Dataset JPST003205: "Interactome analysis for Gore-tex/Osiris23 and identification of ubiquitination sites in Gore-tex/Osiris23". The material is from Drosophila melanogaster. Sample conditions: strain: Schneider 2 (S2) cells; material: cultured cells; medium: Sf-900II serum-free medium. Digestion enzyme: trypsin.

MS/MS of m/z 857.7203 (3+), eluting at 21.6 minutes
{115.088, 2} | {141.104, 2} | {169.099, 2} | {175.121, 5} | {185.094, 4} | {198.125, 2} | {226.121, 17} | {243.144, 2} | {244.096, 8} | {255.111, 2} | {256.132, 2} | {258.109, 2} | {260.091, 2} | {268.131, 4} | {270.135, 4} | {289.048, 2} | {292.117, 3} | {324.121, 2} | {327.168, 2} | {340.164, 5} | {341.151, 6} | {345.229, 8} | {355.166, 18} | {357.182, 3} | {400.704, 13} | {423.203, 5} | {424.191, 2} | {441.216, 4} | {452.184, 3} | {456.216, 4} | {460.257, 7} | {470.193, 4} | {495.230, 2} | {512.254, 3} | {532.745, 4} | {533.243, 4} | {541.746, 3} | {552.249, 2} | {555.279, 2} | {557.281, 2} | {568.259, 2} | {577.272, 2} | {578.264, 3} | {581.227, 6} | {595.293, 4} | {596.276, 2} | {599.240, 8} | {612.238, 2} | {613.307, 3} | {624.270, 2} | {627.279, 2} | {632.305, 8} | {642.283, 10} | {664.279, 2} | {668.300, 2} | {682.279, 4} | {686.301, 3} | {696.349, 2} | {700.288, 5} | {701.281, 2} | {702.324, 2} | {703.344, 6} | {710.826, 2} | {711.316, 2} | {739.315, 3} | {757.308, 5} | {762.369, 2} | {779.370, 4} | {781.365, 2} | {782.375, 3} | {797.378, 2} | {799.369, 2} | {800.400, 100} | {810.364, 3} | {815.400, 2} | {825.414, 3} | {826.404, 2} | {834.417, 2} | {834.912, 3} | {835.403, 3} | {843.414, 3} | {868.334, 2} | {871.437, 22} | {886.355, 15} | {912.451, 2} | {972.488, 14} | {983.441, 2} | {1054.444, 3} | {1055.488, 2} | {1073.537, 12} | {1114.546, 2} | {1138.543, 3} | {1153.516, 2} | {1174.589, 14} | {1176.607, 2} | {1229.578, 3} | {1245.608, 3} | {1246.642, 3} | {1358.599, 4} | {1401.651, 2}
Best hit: EDPQETGEPAGNTATTTAPAGDDAVR
Confidence: 99%
Mods: none | Molecular formula: C103H163N31O46 | Calculated mass: 2570.1368 Da | Precursor mass error: +0.9 ppm | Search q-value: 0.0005 | Species: Drosophila melanogaster | Measured neutral mass: 2570.139 Da | Stretches of unproven order: E1-Q4, P9-A10, G11-T13, G21-D22, A24-V25
Annotated peaks: PA-CO internal (141.104), PA internal (169.099), y1 (175.121), PQ-CO internal (198.125), PQ internal (226.121), AGD internal (244.096), QE internal (258.109), b3-H2O (324.121), PAGN internal (340.164), DPQ internal (341.151), y3 (345.229), PQE internal (355.166), y8++ (400.704), PAGNT internal (441.216), b4-H2O (452.184), PQET internal (456.216), y4 (460.257), b4 (470.193), PAGNTA internal (512.254), y5-H2O (557.281), b5-H2O (581.227), b5 (599.240), y6 (632.305), PQETGE internal (642.283), b6-H2O (682.279), b6 (700.288), y7 (703.344), b7 (757.308), y8 (800.400), y18-H2O++ (834.417), y18-NH3++ (834.912), y18++ (843.414), b8-H2O (868.334), y9 (871.437), b8 (886.355), y10 (972.488), b10 (1054.444), y11 (1073.537), y12 (1174.589), y13 (1245.608)